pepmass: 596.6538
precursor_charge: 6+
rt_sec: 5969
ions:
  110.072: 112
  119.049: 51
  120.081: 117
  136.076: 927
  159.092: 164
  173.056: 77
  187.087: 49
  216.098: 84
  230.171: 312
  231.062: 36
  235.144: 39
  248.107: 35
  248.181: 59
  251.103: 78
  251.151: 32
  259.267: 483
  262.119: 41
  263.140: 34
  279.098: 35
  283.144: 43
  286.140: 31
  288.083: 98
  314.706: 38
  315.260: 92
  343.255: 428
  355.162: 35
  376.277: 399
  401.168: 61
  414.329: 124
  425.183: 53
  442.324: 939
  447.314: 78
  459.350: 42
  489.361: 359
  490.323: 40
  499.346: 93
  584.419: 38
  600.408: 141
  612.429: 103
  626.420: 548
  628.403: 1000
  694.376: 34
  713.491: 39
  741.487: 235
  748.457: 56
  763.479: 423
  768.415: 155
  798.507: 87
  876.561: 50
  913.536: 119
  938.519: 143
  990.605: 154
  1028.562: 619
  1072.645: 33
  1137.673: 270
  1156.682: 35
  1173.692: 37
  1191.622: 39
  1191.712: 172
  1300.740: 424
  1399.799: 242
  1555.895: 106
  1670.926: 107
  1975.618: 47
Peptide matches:
- [TMT6plex]-LVWLGDDYAALNTNEDGVVYFNIHHIK[TMT6plex]: firm
Modifications: a TMT 6/10/11-plex tag on the N-terminus and a TMT 6/10/11-plex tag on K27 | Monoisotopic mass: 3573.8662 Da | Intensity explained: 83% | Bond coverage: 19 of 26 | Protein: Spore coat protein B (cotB, P07789) | Protein positions: 117-143 | Species: Bacillus subtilis | Precursor neutral mass: 3573.879 Da | Stretches of unproven order: A9-E15, G17-V18
Assigned peaks: [(376.277, "y1"), (489.361, "y2"), (626.420, "y3"), (763.479, "y4"), (876.561, "y5"), (990.605, "y6"), (1137.673, "y7"), (1300.740, "y8"), (1399.799, "y9"), (1555.895, "y11"), (1670.926, "y12"), (343.255, "b1"), (442.324, "b2"), (628.403, "b3"), (741.487, "b4"), (798.507, "b5"), (913.536, "b6"), (1028.562, "b7"), (1191.622, "b8"), (315.260, "a1"), (414.329, "a2"), (600.408, "a3"), (713.491, "a4"), (173.056, "int(GD)"), (216.098, "int(NT)"), (231.062, "int(DD)"), (235.144, "int(VY-CO)"), (251.103, "int(DY-CO)"), (251.151, "int(IH)"), (262.119, "int(FN)"), (263.140, "int(VY)"), (279.098, "int(DY)"), (286.140, "int(LGD)"), (288.083, "int(GDD)"), (401.168, "int(LGDD)"), (425.183, "int(YFN)"), (110.072, "imm H"), (120.081, "imm F"), (136.076, "imm Y"), (159.092, "imm W"), (230.171, "intact tag")]

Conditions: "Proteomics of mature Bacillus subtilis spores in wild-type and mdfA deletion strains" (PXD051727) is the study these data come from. organism=Bacillus subtilis PY79. Sample details: strain: PY79; material: mature spores; extract: high pH reversed-phase peptide fraction; fraction: 6. Digested with trypsin. For these measurements the instrument was Orbitrap Fusion.